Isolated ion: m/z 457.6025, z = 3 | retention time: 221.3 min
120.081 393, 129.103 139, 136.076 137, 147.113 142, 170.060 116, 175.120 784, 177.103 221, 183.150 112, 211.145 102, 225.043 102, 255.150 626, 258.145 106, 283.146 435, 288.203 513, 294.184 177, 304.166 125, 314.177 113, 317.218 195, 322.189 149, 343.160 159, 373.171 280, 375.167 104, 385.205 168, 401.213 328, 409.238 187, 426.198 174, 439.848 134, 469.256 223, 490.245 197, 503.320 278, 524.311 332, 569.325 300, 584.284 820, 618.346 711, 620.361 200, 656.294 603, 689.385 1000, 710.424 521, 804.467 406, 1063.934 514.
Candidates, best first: {"AEILAAIADSVAVK": "confident"}
Chemical formula: C61H107N15O20; Error: +2.9 ppm; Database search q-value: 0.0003; Protein match: La domain protein (BN1205_015960, B9Q5F3); Taxon: Toxoplasma gondii; Order not shown by the fragments: A1-A6, S10-V11, A12-V13
Annotation: y1-H2O at 129.10, y1 at 147.11, internal SVA at 258.15, y3 at 317.22, internal ADSV at 373.17, y5 at 503.32, b6 at 569.33, y6 at 618.35, y7 at 689.39

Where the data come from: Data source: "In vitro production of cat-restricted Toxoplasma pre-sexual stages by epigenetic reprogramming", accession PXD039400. Organisms in this study: Homo sapiens and Toxoplasma gondii RH. Experimental condition: strain: RH AP2XII-1 mAID / AP2XI-2 mAID; material: infected human foreskin fibroblast cells; genotype: AP2XII-1 and AP2XI-2 conditional double knockdown (auxin-inducible degron); treatment: indole-3-acetic acid (AP2 depletion); time: 48 h; medium: DMEM with 10% fetal bovine serum. Proteolysis: trypsin. Spectra from Q Exactive HF.